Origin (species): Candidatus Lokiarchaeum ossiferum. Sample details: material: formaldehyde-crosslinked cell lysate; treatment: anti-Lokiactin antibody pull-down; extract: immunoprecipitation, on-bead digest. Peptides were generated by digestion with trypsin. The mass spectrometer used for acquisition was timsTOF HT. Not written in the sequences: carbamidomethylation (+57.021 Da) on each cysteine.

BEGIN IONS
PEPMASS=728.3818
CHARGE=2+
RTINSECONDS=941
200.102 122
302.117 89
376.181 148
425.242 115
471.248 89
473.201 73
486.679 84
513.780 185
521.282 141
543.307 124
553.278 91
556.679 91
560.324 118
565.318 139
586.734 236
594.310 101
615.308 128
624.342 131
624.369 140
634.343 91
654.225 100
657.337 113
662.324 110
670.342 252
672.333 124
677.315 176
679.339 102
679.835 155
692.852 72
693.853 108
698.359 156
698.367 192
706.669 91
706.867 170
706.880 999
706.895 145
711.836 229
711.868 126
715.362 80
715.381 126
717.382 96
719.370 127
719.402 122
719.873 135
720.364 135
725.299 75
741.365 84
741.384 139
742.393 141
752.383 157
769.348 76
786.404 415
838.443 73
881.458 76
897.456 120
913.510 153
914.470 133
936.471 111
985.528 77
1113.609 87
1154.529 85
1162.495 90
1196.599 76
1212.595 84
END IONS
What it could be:
* KLNDAQAPKADNK(carb) - 0.50
* KLNDAQAPK(carb)ADNK - 0.35
Too few site-determining ions to place the modification firmly.
Protein's organism: Staphylococcus aureus | Observed mass: 1454.749 Da
Explained peaks, taking the likeliest candidate:
- y6, 715.381
- y7, 786.404
- y8, 914.470
- b4, 471.248
- b6, 670.342
- b7, 741.384
- b8, 838.443
- y4-NH3, 473.201
- y6-NH3, 698.359
- y8-NH3, 897.456
- p-H2O^2+, 719.370
- p-NH3^2+, 719.873